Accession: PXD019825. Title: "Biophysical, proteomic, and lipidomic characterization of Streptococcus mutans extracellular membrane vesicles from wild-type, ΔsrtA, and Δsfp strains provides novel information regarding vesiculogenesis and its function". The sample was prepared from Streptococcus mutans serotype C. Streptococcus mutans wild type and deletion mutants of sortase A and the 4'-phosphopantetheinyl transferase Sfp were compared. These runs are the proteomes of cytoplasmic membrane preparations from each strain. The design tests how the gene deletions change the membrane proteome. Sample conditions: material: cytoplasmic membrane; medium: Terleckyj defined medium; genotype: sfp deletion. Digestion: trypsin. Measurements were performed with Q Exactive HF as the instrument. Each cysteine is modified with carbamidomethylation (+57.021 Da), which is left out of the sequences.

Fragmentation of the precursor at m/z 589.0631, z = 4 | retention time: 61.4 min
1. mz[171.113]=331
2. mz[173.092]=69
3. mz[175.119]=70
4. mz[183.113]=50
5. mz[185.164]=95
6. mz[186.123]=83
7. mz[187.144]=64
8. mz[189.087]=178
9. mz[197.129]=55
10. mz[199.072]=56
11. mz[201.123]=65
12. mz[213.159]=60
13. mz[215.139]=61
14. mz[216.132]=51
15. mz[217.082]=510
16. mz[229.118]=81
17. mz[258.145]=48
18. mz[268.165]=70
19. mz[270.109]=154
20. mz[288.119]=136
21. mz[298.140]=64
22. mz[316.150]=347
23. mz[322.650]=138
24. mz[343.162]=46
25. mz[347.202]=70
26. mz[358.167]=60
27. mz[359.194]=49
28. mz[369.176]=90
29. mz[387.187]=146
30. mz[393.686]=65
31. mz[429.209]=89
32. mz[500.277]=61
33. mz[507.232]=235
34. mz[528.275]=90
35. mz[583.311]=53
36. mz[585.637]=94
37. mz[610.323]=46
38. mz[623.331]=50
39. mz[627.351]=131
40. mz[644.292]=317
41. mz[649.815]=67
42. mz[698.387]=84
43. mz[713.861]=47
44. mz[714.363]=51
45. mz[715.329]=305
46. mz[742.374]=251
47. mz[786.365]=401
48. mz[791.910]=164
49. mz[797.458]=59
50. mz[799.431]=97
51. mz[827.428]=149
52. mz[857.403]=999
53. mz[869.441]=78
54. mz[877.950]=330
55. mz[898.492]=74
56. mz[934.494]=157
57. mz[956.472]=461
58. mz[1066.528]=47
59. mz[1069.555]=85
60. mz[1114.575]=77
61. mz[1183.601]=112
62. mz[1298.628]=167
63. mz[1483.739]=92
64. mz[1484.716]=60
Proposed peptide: VASEVITAVGKDNLVAAAHCATR (very high)
Formula: C99H169N31O33S | Precursor mass error: +0.6 ppm | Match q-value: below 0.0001 | Neutral mass: 2352.223 Da | Stretches of unproven order: V1-A2, A21-T22
Matched peaks:
b2+: 171.113
int TA: 173.092
y1+: 175.119
int VI-CO: 185.164
int GK: 186.123
int IT-CO: 187.144
int SE-CO: 189.087
int IT-H2O: 197.129
int SE-H2O: 199.072
int EV-CO: 201.123
int VI: 213.159
int IT: 215.139
int SE: 217.082
int EV: 229.118
b3+: 258.145
int ASE-H2O: 270.109
int ASE: 288.119
int SEV-H2O: 298.140
int SEV: 316.150
y5++: 322.650
int DNL: 343.162
y3+: 347.202
y6++: 358.167
a4+: 359.194
b4-H2O+: 369.176
b4+: 387.187
y7++: 393.686
y8++: 429.209
y4+: 507.232
y15+++: 528.275
y17+++: 585.637
y18+++: 623.331
y5+: 644.292
y12++: 649.815
y13++: 713.861
y13++ iso1: 714.363
y6+: 715.329
y14++: 742.374
y7+: 786.365
y15++: 791.910
y16++: 827.428
y8+: 857.403
y17-NH3++: 869.441
y17++: 877.950
y18++: 934.494
y9+: 956.472
y10+: 1069.555
y11+: 1183.601
y12+: 1298.628
y14+: 1483.739